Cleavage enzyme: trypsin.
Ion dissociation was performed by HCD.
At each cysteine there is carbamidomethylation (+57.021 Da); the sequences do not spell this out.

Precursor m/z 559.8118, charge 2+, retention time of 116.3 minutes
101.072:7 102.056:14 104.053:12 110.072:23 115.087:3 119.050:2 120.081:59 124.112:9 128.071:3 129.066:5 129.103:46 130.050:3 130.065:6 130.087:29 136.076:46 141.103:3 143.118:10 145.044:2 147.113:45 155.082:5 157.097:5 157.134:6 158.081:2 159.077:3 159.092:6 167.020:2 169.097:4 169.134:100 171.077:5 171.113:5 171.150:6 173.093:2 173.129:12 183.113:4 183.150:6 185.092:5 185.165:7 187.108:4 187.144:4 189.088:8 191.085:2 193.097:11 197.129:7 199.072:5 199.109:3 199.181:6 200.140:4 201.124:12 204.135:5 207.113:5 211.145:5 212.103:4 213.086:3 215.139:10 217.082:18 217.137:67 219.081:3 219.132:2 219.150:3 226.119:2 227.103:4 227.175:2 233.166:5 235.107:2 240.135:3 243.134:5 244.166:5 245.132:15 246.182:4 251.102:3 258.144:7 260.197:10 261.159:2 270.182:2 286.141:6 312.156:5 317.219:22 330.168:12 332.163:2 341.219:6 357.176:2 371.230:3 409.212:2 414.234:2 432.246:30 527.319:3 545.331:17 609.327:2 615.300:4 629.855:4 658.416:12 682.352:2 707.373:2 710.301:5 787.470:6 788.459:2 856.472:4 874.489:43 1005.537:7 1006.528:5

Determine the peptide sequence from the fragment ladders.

The neutral mass of the precursor (m/z 559.8118, 2+) is 1117.609 Da.

Stepping through the y ions from the C-terminus, beginning from water plus a proton (19.018):
y1 147.113: +128.095 = K
y2 260.197: +113.084 = L/I
y3 317.219: +57.022 = G
y4 432.246: +115.027 = possibly D
y5 545.331: +113.085 = L/I
y6 658.416: +113.085 = L/I
y8 874.489: +216.073 = a gap that fits D + T, or E + S (order open)
y9 1005.537: +131.048 = M
Step from the final y ion to the whole peptide (MH+): 113.08 = L/I

We read the b series from the N-terminus, starting from a proton (1.007):
b2 245.132: +244.125 = a gap that fits F + P, or L/I + M (order open)
b3 332.163: +87.031 = S

Joining the ladders at b 332.163 and y 658.416: 129.04 = E

From these steps alone: LMSELL[115.027]GLK. I and L are not distinguished.

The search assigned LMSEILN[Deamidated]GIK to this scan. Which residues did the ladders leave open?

The gap of 115.027 is N[Deamidated], calculated 115.027.
The whole peptide comes to 1117.605 Da, against 1117.609 measured.

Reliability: 99%
Annotation: 147.113 = y1, 260.197 = y2, 317.219 = y3, 432.246 = y4, 545.331 = y5, 658.416 = y6, 874.489 = y8, 1005.537 = y9, 245.132 = b2, 332.163 = b3, 129.103 = y1-H2O, 130.087 = y1-NH3, 414.234 = y4-H2O, 856.472 = y8-H2O, 217.137 = a2, 286.141 = internal LN[Deamidated]G, 312.156 = internal SEI-H2O, 330.168 = internal SEI, 102.056 = imm(E), 104.053 = imm(M)